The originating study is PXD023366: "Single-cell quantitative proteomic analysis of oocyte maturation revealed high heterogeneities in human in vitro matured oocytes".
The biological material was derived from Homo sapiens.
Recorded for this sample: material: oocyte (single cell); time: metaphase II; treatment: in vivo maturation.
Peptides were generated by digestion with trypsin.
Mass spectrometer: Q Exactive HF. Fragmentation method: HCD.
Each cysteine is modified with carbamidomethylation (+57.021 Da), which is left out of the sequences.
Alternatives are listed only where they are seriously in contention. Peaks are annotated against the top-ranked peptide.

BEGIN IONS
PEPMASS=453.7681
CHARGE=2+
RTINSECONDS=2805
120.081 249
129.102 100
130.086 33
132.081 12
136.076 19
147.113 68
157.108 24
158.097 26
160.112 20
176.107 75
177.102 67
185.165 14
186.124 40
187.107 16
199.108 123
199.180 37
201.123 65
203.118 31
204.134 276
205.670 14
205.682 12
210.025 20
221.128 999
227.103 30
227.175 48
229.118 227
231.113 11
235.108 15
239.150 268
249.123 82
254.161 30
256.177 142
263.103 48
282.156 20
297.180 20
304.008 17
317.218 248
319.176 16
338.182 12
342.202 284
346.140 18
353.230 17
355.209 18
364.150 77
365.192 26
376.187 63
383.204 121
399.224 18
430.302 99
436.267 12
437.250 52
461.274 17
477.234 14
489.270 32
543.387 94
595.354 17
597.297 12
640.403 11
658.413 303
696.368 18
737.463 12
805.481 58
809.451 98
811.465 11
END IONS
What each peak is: y1 +K = 147.11, y2 +G = 204.13, y3 +I = 317.22, y4 +L = 430.30, y5 +L = 543.39, y6 +D = 658.41, y7 +F = 805.48, b2 +TF = 249.12, b3 +D = 364.15, b4 +L = 477.23, y1-H2O = 129.10, y1-NH3 = 130.09, y2-H2O = 186.12, y2-NH3 = 187.11, y6-H2O = 640.40, b2-H2O = 231.11, b3-H2O = 346.14, a2 = 221.13, internal LL-CO = 199.18, internal DL-CO = 201.12, internal LL = 227.18, internal DL = 229.12, internal FD-CO = 235.11, internal FD = 263.10, internal DLL = 342.20, internal FDL = 376.19, internal FDLL = 489.27, imm F = 120.08
Best hit: TFDLLIGK (99%)
Mods: none | Elemental formula: C43H71N9O12 | Theoretical neutral mass: 905.5222 Da | Mass error: -0.6 ppm | Share of listed intensity explained: 71% | Bonds covered: 7 of 7 | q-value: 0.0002 | From protein: Arginase-2, mitochondrial (ARG2, P78540) | Neutral mass: 905.522 Da | Residues whose order the peaks leave open: none